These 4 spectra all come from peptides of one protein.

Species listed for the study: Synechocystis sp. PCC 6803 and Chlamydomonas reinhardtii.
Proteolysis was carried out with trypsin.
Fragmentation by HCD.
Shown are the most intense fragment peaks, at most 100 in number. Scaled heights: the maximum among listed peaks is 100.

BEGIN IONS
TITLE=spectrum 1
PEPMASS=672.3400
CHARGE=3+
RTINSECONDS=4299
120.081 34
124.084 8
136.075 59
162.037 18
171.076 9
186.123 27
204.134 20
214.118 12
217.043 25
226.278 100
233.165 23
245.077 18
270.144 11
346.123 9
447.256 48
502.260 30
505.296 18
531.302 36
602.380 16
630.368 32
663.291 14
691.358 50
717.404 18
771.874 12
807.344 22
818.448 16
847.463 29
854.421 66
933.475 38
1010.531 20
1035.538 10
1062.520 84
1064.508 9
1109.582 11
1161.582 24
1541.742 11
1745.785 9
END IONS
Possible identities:
1) RFINVSTDEVYGETSLGK (confidence 99%)
Labelled peaks: imm. F (120.081) | imm. Y (136.075) | y2-H2O+ (186.123) | y2+ (204.134) | int. NV (214.118) | int. DE (245.077) | int. TDE (346.123) | y5+ (505.296) | b4+ (531.302) | b5+ (630.368) | y7+ (691.358) | b6+ (717.404) | b7+ (818.448) | y8+ (854.421) | b8+ (933.475) | b9+ (1062.520) | b10+ (1161.582)

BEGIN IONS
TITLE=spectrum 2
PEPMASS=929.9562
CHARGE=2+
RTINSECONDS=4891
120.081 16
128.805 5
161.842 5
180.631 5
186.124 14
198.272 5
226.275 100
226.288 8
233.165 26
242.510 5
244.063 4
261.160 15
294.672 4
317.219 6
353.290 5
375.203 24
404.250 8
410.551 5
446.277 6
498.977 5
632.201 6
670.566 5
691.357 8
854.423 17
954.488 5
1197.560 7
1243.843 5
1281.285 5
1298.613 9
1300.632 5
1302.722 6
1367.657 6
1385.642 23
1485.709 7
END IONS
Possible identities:
1) FINVSTDEVYGETSLGK (confidence 99%)
Labelled peaks: imm. F (120.081) | y2-H2O+ (186.124) | a2+ (233.165) | b2+ (261.160) | y3+ (317.219) | b3+ (375.203) | y4+ (404.250) | y7+ (691.357) | y8+ (854.423) | y11+ (1197.560) | y12+ (1298.613) | y13+ (1385.642)

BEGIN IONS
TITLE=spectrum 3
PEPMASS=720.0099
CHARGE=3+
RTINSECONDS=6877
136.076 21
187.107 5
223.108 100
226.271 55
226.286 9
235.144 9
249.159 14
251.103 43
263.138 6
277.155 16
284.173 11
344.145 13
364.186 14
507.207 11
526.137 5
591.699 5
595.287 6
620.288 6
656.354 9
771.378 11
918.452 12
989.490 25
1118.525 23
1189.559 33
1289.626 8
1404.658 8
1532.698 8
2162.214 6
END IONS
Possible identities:
1) SYLYVEDVAEAFDC[Carbamidomethyl]VLHK (confidence 99%)
Labelled peaks: imm. Y (136.076) | a2+ (223.108) | int. YV-CO (235.144) | int. YL-CO (249.159) | b2+ (251.103) | int. YV (263.138) | int. YL (277.155) | y2+ (284.173) | int. VED (344.145) | b3+ (364.186) | int. YVED (507.207) | y10++ (595.287) | y5+ (656.354) | y6+ (771.378) | y7+ (918.452) | y8+ (989.490) | y9+ (1118.525) | y10+ (1189.559) | y13+ (1532.698)

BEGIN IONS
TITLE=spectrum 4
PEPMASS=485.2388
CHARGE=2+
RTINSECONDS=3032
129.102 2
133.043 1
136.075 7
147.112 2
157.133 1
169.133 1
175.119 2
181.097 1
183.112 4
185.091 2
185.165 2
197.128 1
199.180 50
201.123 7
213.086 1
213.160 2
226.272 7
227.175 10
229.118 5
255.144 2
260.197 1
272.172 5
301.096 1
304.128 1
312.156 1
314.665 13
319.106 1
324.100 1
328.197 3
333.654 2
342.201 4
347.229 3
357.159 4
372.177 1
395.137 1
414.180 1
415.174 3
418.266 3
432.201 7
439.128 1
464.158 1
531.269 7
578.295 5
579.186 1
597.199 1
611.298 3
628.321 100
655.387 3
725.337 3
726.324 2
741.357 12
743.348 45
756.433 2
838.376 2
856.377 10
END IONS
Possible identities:
1) LDYC[Carbamidomethyl]ASLK (confidence 99%)
Labelled peaks: y1-H2O+ (129.102) | imm. C(cam) (133.043) | imm. Y (136.075) | y1+ (147.112) | a2+ (201.123) | b2+ (229.118) | y2+ (260.197) | y3+ (347.229) | y4+ (418.266) | y5+ (578.295) | y6+ (741.357) | y7-H2O+ (838.376) | y7+ (856.377)

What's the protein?
NAD(P)-binding domain-containing protein (CHLRE_02g083800v5, A0A2K3E0N9, Chlamydomonas reinhardtii).

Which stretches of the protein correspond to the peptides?
LDYCASLK (52-59), RFINVSTDEVYGETSLGK (137-154), FINVSTDEVYGETSLGK (138-154), SYLYVEDVAEAFDCVLHK (235-252).

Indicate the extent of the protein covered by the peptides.
Residues covered: 44; residues in the protein: 367; coverage: 12%.